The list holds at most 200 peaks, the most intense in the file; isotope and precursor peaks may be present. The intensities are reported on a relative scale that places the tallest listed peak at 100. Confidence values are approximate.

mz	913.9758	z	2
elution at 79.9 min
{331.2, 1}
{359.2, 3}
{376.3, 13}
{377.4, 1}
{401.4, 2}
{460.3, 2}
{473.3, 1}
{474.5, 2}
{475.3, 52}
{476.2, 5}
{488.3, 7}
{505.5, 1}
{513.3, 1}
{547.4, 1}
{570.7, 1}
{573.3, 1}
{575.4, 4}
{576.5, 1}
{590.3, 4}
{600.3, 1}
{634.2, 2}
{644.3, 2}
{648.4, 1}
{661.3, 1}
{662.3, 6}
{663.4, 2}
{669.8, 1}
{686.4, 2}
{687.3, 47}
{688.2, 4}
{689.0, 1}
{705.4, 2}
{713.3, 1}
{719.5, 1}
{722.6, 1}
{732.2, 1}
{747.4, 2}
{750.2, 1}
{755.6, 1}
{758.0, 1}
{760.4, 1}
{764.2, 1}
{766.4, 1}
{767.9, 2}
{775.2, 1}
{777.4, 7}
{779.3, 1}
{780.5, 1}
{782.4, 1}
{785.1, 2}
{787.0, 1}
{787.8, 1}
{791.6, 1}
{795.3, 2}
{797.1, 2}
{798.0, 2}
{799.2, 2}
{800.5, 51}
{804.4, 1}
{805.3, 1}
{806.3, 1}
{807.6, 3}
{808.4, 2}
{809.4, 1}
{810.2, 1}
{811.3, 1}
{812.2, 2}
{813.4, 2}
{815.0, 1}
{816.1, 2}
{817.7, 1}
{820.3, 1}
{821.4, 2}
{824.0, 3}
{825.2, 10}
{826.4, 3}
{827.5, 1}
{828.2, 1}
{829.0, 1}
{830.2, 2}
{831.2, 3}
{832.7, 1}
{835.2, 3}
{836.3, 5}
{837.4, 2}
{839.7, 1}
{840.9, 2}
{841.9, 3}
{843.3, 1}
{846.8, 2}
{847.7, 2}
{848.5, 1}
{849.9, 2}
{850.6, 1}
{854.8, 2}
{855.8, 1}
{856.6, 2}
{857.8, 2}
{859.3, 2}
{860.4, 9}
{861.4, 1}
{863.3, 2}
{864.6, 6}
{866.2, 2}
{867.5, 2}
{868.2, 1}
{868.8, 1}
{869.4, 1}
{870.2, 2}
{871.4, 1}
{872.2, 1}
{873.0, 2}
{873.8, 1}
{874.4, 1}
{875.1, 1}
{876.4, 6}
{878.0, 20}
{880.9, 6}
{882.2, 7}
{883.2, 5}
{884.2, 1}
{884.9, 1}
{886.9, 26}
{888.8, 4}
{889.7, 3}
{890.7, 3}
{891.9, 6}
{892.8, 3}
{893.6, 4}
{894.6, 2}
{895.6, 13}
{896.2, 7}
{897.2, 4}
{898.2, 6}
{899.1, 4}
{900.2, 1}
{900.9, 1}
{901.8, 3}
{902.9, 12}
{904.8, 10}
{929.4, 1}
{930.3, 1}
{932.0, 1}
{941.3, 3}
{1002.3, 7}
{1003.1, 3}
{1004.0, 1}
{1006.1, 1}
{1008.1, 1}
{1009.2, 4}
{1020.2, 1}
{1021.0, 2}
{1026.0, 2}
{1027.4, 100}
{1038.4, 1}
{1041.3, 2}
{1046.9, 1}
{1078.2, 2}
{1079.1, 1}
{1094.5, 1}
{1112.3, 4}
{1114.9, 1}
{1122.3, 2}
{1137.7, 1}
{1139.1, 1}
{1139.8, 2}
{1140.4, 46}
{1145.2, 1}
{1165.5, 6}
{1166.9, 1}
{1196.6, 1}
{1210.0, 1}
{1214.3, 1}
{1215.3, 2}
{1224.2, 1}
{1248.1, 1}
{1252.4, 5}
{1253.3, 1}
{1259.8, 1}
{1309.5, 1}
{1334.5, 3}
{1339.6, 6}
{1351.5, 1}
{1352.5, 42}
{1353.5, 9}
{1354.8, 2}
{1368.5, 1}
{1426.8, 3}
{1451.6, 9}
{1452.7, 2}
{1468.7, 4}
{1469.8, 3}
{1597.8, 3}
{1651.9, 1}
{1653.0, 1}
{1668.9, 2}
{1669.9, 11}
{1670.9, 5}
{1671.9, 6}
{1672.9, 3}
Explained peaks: 376.3 [y1], 377.4 [y1 13C], 475.3 [y2], 476.2 [y2 13C], 488.3 [b2], 575.4 [b3], 576.5 [b3 13C], 590.3 [y3], 644.3 [b4-H2O], 662.3 [b4], 663.4 [b4 13C], 687.3 [y4], 688.2 [y4 13C], 800.5 [y5], 825.2 [b5], 826.4 [b5 13C], 904.8 [p-H2O++], 1009.2 [b7-H2O], 1027.4 [b7], 1140.4 [b8], 1165.5 [y8], 1334.5 [b10-H2O], 1339.6 [y10], 1352.5 [b10], 1353.5 [b10 13C], 1451.6 [b11], 1452.7 [b11 13C], 1468.7 [y11], 1469.8 [y11 13C]
Ranked matches:
* [TMT6plex]-EESSYSDIPDVK[TMT6plex], 99%
Monoisotopic mass: 1825.9351 Da | Cleavages seen: 10 of 11 | Source protein: Volume-regulated anion channel subunit LRRC8A (LRRC8A, Q8IWT6) | Protein's organism: Homo sapiens | Stretches of unproven order: S6-D7

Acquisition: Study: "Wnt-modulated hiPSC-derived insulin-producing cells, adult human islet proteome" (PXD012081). Species of origin: Homo sapiens. Proteins were digested with trypsin. Instrument and fragmentation method: Orbitrap Fusion, CID. The fragment scans are low resolution (about ±0.5 m/z).